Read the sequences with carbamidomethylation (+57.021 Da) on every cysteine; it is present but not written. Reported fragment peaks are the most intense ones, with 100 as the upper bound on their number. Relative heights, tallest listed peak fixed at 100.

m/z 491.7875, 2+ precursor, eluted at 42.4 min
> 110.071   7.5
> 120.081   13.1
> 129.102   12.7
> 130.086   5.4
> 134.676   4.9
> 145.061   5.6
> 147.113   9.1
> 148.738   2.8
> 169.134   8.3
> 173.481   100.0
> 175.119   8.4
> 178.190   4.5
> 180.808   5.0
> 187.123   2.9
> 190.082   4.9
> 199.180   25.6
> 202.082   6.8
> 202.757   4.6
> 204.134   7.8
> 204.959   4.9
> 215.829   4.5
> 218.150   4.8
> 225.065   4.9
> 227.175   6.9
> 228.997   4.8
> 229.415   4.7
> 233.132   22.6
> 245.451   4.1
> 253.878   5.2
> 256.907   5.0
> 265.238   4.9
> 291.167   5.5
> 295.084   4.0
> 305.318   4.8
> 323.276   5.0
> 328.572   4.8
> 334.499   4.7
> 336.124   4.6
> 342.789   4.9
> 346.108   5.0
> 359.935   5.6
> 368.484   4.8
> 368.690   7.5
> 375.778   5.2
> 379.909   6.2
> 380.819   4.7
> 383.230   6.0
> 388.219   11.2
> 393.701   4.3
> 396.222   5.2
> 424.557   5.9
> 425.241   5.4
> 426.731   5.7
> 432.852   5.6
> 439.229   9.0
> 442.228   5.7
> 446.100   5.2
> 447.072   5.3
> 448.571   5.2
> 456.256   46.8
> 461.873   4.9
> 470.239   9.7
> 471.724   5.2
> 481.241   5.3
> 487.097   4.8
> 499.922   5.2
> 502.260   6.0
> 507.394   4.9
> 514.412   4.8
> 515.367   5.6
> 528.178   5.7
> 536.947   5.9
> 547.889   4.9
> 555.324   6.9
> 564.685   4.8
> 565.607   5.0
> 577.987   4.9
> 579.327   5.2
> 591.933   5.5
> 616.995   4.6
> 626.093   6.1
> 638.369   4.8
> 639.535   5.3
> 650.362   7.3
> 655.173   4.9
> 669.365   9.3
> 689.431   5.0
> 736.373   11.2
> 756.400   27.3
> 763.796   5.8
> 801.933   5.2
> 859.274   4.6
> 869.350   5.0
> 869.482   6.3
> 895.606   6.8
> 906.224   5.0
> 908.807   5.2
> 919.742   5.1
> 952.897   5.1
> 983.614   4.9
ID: LLSNVPPSR
Conf.: 99%
Close rivals: none close
Formula: C43H75N13O13 | Calculated monoisotopic mass: 981.5607 Da | Precursor error: -0.3 ppm | Cleavages seen: 6 of 8 | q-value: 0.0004 | From protein: ribose-phosphate diphosphokinase (CHLRE_09g394550v5, A0A2K3DD97) | Measured neutral mass: 981.560 Da | Order not fixed by the main ion series: P6-S8
Peak identities: 175.12 = y1, 199.18 = a2, 227.18 = b2, 426.73 = y8-NH3^2, 439.23 = y4-NH3, 456.26 = y4, 555.32 = y5, 669.37 = y6, 756.40 = y7, 869.48 = y8

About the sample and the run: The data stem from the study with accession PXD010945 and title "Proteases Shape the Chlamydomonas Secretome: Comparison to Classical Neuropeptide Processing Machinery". The sample was taken from Chlamydomonas reinhardtii. Conditions of this sample: material: soluble secretome of mating gametes; extract: SDS-PAGE gel slice, tryptic digest. Enzyme used for proteolysis: trypsin. These are HCD spectra acquired on Orbitrap Fusion.